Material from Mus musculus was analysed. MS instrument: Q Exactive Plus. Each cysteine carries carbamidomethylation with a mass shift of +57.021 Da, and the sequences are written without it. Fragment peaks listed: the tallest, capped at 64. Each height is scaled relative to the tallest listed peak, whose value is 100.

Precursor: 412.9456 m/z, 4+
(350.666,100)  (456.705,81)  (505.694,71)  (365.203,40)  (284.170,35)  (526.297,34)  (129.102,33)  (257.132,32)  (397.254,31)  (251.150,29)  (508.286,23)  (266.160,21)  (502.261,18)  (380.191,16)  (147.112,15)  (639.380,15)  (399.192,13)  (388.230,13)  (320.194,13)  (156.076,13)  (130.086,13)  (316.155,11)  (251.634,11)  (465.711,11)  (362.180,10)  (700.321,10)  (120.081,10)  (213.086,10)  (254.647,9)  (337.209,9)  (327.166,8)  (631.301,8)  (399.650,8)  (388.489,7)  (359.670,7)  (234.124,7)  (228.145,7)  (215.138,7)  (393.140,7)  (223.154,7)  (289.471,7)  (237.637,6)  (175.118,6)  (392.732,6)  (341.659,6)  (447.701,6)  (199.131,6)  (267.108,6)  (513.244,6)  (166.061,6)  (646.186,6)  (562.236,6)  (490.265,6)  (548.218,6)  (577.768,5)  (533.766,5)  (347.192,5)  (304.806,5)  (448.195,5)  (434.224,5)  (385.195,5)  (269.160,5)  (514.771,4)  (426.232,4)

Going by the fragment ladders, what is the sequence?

The neutral mass of the precursor (m/z 412.9456, 4+) is 1647.753 Da.

y ions, from the C-terminus, starting at water plus a proton (19.018):
y1 147.112: +128.094 = K
y2 284.170: +137.058 = H
y3 397.254: +113.084 = L/I
y4 526.297: +129.043 = E
y5 639.380: +113.083 = L/I
Gap between the last y ion and the whole peptide (MH+): 1009.38 = an unread stretch

Reading the b ions from the N-terminus, with a proton (1.007) as the start:
b2 228.145: +227.138 = a gap, perhaps A + R, or L/I + N, or Q + V
b3 365.203: +137.058 = H
b4 502.261: +137.058 = H
b5 631.301: +129.040 = E

The complement of y 639.380 lies 379.09 from b 631.301: an unread stretch

Sequence with mass gaps: {227.138}HHE{379.09}LELHK. Each L may be isoleucine.

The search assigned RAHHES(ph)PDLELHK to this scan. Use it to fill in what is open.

The gap of 227.138 is RA, calculated 227.138.
The gap of 379.09 is S(ph)PD, calculated 379.078.
Total: 1647.752 Da calculated, 1647.753 Da from the precursor.

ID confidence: firm
Explained peaks: y1-H2O at 129.102, y1-NH3 at 130.086, y1 at 147.112, y3²⁺ at 199.131, internal PD at 213.086, internal LH-CO at 223.154, b2 at 228.145, internal LH at 251.150, b4²⁺ at 251.634, y4-H2O²⁺ at 254.647, y2-H2O at 266.160, internal HE at 267.108, y2 at 284.170, b5²⁺ at 316.155, y5²⁺ at 320.194, a3 at 337.209, b3-H2O at 347.192, b6-H3PO4²⁺ at 350.666, internal ELH-H2O at 362.180, b3 at 365.203, internal ELH at 380.191, y3 at 397.254, b7-H3PO4²⁺ at 399.192, b6²⁺ at 399.650, y7²⁺ at 426.232, b8-H3PO4²⁺ at 456.705, b4 at 502.261, b8²⁺ at 505.694, y4-H2O at 508.286, b9-H3PO4²⁺ at 513.244, y4 at 526.297, b9²⁺ at 562.236, b10-H3PO4²⁺ at 577.768, b5 at 631.301, y5 at 639.380, b6-H3PO4 at 700.321